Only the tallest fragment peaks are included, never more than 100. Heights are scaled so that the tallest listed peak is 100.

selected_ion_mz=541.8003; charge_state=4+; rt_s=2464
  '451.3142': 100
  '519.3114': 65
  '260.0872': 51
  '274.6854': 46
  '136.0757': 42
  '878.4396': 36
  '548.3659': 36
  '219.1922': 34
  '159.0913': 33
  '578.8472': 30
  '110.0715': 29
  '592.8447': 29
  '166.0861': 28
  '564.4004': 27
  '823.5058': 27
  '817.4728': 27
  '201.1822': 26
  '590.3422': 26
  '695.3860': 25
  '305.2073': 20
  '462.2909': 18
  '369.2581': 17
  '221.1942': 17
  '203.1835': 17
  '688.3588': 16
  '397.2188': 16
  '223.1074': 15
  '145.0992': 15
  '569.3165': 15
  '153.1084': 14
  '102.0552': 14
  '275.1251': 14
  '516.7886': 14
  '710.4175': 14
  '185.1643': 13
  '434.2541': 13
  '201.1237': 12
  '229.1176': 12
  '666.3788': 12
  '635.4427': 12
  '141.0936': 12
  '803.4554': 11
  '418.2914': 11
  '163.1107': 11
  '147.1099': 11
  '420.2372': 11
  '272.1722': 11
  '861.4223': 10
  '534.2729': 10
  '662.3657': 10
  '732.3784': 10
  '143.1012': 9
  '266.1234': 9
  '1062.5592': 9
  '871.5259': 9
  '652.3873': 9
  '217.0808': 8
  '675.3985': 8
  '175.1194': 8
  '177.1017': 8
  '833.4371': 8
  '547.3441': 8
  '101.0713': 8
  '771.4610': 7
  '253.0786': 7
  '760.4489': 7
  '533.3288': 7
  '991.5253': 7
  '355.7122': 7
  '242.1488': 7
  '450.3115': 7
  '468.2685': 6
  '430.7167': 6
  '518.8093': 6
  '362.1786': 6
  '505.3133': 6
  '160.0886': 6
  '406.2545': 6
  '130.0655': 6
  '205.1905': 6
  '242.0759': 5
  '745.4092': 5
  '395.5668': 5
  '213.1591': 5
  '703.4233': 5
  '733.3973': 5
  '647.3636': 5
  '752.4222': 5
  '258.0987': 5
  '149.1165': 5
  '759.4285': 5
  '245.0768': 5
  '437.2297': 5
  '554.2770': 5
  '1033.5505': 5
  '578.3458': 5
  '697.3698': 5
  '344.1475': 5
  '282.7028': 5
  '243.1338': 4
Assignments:
397.2188 y3 +HQL
534.2729 y4 +H
647.3636 y5 +I
833.4371 y6 +W
369.2581 b1^2 +(itraq8)-K(itraq8)
462.2909 b3^2 +GE
519.3114 b4^2 +N
592.8447 b5^2 +F
666.3788 b6^2 +F
242.1488 y2-18
243.1338 y2-17
101.0713 imm. Q
102.0552 imm. E
110.0715 imm. H
159.0913 imm. W
Likeliest peptide: (itraq8)-K(itraq8)GENFFWIHHQL, high
PTMs: an iTRAQ 8-plex tag on the N-terminus and an iTRAQ 8-plex tag on K1 | Monoisotopic mass: 2163.1839 Da | Precursor mass error: -5.4 ppm | Specificity: one end was not made by the enzyme

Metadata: Organism of origin: Penaeus vannamei. The sample: material: hepatopancreas; treatment: white spot syndrome virus infection; time: 12 h post infection. The enzyme used for digestion was trypsin. Instrument | Q Exactive HF.